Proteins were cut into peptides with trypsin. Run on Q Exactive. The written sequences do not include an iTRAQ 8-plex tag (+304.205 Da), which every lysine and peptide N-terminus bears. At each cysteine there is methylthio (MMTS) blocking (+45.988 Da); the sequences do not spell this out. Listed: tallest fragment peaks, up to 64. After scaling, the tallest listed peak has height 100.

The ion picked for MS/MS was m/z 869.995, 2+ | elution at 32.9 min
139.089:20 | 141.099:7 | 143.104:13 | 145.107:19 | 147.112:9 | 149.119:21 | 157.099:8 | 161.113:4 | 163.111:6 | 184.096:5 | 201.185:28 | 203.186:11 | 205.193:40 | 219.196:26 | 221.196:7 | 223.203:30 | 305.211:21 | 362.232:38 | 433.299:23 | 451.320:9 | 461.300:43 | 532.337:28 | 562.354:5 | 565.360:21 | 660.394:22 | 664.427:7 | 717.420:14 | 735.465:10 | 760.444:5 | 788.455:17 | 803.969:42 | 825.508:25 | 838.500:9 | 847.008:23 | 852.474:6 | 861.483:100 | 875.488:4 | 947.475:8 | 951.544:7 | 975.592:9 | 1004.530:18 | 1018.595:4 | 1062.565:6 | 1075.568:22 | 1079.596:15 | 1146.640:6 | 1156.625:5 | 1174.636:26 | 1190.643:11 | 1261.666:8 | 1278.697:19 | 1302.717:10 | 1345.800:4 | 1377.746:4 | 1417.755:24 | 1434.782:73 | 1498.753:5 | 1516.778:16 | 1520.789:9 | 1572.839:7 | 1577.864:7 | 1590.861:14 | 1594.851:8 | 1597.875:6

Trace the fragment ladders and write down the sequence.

Precursor (2+) at m/z 869.995: neutral mass 1737.975 Da.

y ladder, starting at 19.018 for water plus a proton, read from the C-terminus:
y2 565.360: +546.342 = a gap consistent with K(+304.21) + N
y3 664.427: +99.067 = V
y4 735.465: +71.038 = A
y6 951.544: +216.079 = a gap consistent with D + T, or E + S
y(n) 1079.596: +128.052 = a gap consistent with Q, or A + G
y(n) 1278.697: +199.101 = a gap consistent with A + Q
y(n) 1377.746: +99.049 = V
The whole peptide (MH+) lies 361.24 above the last y ion, matching G with the terminal +304.21

b ladder, read from the N-terminal end, beginning with a proton (1.007):
b1 362.232: +361.225 = G with the terminal +304.21
b2 461.300: +99.068 = V
b3 532.337: +71.037 = A
b4 660.394: +128.057 = Q
b5 717.420: +57.026 = G
b6 788.455: +71.035 = A
b7 875.488: +87.033 = S
b8 1004.530: +129.042 = E
b9 1075.568: +71.038 = A
b10 1174.636: +99.068 = V
Subtract the last b ion from the whole peptide (MH+, less water): 546.34 = a gap consistent with K(+304.21) + N

What the steps support is GVAQGASEAV[546.342 Da]; they leave the rest open.

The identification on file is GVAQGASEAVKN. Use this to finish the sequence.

K(+304.21)N accounts for the 546.342 gap (calc. 546.343).
Peptide mass: 1737.983 Da (calculated).

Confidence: 0.99
What each peak is: {"565.360": "y2", "664.427": "y3", "735.465": "y4", "951.544": "y6", "1079.596": "y8", "1278.697": "y10", "1377.746": "y11", "362.232": "b1", "461.300": "b2", "532.337": "b3", "660.394": "b4", "717.420": "b5", "788.455": "b6", "875.488": "b7", "1004.530": "b8", "1075.568": "b9", "1174.636": "b10", "803.969": "b11++", "1062.565": "y8-NH3", "1190.643": "y9-NH3", "1261.666": "y10-NH3", "1156.625": "b10-H2O", "1146.640": "a10", "861.483": "parent-NH3++", "305.211": "whole tag"}